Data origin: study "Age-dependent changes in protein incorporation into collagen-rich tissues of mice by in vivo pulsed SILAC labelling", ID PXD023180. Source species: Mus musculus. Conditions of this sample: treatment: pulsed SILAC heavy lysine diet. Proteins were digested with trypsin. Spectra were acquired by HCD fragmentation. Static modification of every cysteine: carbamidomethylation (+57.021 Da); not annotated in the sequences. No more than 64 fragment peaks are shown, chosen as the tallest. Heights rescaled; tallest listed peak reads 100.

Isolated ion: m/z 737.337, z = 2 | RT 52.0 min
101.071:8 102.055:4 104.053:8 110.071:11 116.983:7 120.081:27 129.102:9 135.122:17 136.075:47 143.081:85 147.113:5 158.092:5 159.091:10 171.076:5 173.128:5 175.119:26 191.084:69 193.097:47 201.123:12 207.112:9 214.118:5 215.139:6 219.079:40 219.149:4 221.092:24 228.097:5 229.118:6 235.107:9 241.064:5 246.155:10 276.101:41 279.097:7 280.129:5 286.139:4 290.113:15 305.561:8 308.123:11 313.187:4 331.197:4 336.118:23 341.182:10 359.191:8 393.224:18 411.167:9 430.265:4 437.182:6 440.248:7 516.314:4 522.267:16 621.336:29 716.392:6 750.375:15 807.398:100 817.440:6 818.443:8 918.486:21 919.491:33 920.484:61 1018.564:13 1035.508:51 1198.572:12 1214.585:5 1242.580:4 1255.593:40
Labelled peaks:
m/z 102.055: imm(E)
m/z 104.053: imm(M)
m/z 120.081: imm(F)
m/z 136.075: imm(Y)
m/z 158.092: y1-NH3
m/z 175.119: y1
m/z 191.084: a2
m/z 193.097: internal-GY-CO
m/z 201.123: internal-DL-CO
m/z 219.079: b2
m/z 221.092: internal-GY
m/z 229.118: internal-DL
m/z 246.155: y2
m/z 276.101: b3
m/z 279.097: internal-YD
m/z 286.139: internal-DLG
m/z 336.118: internal-GYD
m/z 393.224: y3
m/z 522.267: y4
m/z 621.336: y5
m/z 750.375: y6
m/z 807.398: y7
m/z 920.484: y8
m/z 1035.508: y9
m/z 1198.572: y10
m/z 1255.593: y11
Best candidate: SMGYDLGEVEFAR (very high)
Elemental formula: C64H96N16O22S
Theoretical neutral mass: 1472.6606 Da
Backbone bonds with an ion: 11 of 12
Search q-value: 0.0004
Protein: Alpha-actinin-3 (Actn3, O88990)
Protein's organism: Mus musculus
Termini: one end was not made by the enzyme
Order not shown by the fragments: S1-M2